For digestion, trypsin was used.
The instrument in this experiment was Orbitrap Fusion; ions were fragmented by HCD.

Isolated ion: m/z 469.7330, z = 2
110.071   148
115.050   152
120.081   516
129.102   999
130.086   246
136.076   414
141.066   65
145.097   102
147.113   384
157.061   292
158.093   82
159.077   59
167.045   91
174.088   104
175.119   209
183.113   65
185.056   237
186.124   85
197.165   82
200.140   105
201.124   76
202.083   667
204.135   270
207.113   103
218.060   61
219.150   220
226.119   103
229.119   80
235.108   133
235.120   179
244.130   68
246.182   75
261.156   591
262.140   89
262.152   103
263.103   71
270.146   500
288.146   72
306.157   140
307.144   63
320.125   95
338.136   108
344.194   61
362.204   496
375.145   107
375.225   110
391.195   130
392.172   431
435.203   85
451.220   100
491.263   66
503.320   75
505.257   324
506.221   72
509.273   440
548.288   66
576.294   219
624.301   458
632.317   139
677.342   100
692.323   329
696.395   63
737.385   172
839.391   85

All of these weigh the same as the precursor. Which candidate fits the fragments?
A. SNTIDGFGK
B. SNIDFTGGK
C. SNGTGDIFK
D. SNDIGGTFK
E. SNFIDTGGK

B, that is, SNIDFTGGK. Count the b and y ions that match: 4 for A, 8 for B, 3 for C, 4 for D and 6 for E.

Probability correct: 0.99
Ions assigned:
mz,ion
147.113,y1
204.135,y2
261.156,y3
362.204,y4
509.273,y5
624.301,y6
737.385,y7
202.083,b2
129.102,y1-H2O
130.086,y1-NH3
186.124,y2-H2O
244.130,y3-NH3
344.194,y4-H2O
491.263,y5-H2O
185.056,b2-NH3
174.088,a2
120.081,imm. F